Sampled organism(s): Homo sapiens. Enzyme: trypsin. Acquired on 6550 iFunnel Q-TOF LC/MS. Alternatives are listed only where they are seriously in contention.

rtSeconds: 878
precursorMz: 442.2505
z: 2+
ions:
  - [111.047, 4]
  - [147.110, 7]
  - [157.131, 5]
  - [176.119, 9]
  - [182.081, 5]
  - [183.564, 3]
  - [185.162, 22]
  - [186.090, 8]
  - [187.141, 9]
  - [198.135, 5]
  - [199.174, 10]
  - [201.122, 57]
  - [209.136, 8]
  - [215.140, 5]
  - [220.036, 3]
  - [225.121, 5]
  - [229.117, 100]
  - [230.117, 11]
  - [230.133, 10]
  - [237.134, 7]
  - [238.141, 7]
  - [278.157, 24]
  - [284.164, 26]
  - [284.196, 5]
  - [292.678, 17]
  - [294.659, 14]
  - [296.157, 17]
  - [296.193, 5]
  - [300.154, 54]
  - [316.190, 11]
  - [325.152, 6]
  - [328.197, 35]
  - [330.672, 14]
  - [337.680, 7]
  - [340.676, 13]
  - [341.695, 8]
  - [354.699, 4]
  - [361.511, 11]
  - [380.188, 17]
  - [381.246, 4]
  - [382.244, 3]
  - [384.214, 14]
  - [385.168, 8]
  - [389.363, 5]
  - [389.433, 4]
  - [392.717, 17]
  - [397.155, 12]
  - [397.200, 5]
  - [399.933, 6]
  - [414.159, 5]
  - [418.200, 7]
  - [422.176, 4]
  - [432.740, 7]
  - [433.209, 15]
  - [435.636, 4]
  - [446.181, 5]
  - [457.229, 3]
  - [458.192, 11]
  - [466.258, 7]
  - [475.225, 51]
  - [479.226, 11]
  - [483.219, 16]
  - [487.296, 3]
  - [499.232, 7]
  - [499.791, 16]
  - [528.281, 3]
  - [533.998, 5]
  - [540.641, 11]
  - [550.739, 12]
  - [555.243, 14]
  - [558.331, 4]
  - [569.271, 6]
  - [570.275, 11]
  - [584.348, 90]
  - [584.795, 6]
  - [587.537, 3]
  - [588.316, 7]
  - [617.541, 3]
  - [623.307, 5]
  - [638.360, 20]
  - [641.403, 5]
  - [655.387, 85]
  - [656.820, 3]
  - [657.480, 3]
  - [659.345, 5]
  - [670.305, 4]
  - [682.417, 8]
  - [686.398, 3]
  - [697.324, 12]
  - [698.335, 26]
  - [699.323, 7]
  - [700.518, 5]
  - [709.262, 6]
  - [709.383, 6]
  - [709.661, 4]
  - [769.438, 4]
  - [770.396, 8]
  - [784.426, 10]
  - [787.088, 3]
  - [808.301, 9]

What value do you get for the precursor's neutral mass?
From (m/z − 1.00728) × 2 we get 882.486 Da.

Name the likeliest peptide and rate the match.
VEAPQALR
Estimated confidence: fairly confident

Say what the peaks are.
487.296 [y4], 584.348 [y5], 292.678 [y5 2+], 655.387 [y6], 328.197 [y6 2+], 784.426 [y7], 392.717 [y7 2+], 229.117 [b2], 300.154 [b3], 709.383 [b7], 284.164 [y5-NH3 2+], 638.360 [y6-NH3], 201.122 [a2]

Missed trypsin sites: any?
Zero missed sites.

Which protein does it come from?
Adenosine kinase (ADK, P55263), residues 15 to 22.

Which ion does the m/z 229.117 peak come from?
The ion b2 accounts for m/z 229.117: the first 2 residues (VE), charge 1+.

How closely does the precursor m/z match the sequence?
The theoretical m/z is 442.2534, which gives an error of -6.6 ppm.